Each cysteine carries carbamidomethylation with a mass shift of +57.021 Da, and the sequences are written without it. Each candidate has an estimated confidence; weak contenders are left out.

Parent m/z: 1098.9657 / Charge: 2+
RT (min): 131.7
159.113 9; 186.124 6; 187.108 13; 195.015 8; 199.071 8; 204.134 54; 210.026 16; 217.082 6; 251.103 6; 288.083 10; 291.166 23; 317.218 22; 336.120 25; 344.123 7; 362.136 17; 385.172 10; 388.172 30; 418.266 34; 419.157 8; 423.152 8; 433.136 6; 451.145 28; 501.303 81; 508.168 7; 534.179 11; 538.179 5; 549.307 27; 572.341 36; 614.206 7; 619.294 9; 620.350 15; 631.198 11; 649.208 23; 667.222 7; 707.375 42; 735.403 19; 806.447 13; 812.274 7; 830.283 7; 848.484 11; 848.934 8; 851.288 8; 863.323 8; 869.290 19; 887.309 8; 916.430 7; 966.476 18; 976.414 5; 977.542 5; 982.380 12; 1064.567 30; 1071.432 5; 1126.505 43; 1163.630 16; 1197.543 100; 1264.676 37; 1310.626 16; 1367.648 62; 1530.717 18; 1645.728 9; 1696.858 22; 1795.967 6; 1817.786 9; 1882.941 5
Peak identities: y2-H2O = 186.124; y2-NH3 = 187.108; b2-H2O = 199.071; y2 = 204.134; b2 = 217.082; internal-SY = 251.103; internal-GDD = 288.083; y3 = 317.218; internal-YGD = 336.120; b3-H2O = 362.136; y4 = 418.266; b4-H2O = 419.157; internal-SYGD = 423.152; internal-YGDD = 451.145; b5-H2O = 534.179; y5 = 549.307; y6 = 620.350; b6-H2O = 649.208; b6 = 667.222; y7 = 707.375; y8 = 806.447; b7-H2O = 812.274; b7 = 830.283; b8-H2O = 869.290; b8 = 887.309; y9 = 966.476; b9-H2O = 982.380; b10 = 1071.432; y10 = 1126.505; y11 = 1197.543; y12 = 1310.626; y13 = 1367.648; y14 = 1530.717; y15 = 1645.728; y17 = 1817.786
Likeliest peptide: ESYGDDYGIACCVSAMTIGK
Confidence: almost certain, 99%
Precursor error: -0.2 ppm
Matched intensity: 61%
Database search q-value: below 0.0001
Order taken from the database: E1-S2, G4-D5, G19-K20

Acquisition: Source organism: Staphylococcus aureus. Recorded for this sample: material: cytoplasmic proteins; method: label-free nanoLC-MS/MS. Digestion enzyme: trypsin.